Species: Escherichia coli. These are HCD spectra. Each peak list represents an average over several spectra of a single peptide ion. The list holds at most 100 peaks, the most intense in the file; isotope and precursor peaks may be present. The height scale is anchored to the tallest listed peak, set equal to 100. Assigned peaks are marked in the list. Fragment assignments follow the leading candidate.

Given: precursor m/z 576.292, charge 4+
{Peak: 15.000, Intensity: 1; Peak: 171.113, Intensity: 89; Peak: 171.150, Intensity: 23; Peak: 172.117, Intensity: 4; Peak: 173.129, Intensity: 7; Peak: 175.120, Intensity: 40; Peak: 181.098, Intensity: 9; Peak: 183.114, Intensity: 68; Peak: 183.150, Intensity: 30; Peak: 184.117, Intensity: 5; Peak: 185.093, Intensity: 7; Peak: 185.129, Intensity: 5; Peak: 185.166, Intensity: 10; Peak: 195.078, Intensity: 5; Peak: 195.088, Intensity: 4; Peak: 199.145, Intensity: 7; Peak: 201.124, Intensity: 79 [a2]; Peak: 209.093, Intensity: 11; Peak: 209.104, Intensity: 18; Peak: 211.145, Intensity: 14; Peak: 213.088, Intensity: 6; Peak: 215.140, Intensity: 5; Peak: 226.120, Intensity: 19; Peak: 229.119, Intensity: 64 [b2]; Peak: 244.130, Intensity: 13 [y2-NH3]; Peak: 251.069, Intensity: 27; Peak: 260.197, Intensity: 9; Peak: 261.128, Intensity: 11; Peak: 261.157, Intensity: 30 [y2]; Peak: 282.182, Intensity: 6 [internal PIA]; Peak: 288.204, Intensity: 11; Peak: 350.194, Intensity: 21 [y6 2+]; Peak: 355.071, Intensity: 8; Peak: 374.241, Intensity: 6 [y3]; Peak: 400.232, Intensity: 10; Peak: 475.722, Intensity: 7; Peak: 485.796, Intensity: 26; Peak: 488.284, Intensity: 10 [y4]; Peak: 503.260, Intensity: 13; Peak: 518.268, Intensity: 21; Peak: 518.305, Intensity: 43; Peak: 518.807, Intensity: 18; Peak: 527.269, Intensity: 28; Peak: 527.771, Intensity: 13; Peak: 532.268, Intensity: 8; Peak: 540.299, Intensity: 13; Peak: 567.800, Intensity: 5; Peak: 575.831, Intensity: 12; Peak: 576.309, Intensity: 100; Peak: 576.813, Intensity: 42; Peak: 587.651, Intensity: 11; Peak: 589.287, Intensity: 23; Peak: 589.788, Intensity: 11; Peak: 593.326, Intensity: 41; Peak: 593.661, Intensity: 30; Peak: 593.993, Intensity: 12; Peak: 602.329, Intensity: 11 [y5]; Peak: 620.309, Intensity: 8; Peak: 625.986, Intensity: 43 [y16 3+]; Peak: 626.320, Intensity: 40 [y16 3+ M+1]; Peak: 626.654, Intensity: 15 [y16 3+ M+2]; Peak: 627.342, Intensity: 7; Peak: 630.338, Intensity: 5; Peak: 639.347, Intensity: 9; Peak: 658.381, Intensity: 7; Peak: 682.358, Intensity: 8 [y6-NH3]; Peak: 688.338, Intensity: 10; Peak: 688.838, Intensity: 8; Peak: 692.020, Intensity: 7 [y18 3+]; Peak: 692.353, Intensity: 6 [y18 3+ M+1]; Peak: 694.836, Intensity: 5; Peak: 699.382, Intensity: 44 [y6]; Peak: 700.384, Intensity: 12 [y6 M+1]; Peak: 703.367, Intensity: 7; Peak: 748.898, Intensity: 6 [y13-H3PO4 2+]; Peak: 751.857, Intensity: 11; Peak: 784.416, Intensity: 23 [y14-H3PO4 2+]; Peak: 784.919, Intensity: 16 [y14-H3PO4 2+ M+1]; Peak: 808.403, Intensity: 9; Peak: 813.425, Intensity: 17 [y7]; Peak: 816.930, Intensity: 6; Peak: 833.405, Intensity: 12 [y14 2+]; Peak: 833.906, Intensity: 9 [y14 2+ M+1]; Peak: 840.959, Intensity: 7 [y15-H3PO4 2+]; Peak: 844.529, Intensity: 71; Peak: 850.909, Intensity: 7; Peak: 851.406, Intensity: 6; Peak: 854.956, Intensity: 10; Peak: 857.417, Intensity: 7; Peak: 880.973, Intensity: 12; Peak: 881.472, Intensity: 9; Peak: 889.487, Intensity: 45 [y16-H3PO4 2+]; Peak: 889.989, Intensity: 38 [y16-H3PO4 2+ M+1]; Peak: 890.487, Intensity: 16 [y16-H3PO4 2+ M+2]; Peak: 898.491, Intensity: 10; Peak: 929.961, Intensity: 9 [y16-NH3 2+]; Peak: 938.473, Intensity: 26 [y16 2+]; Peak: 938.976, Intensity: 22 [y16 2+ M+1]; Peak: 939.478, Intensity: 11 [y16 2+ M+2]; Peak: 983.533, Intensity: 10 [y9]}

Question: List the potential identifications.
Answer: LDPTPIAHRT(+79.97)HGLNPNNLNK
Certainty: very strong, 99%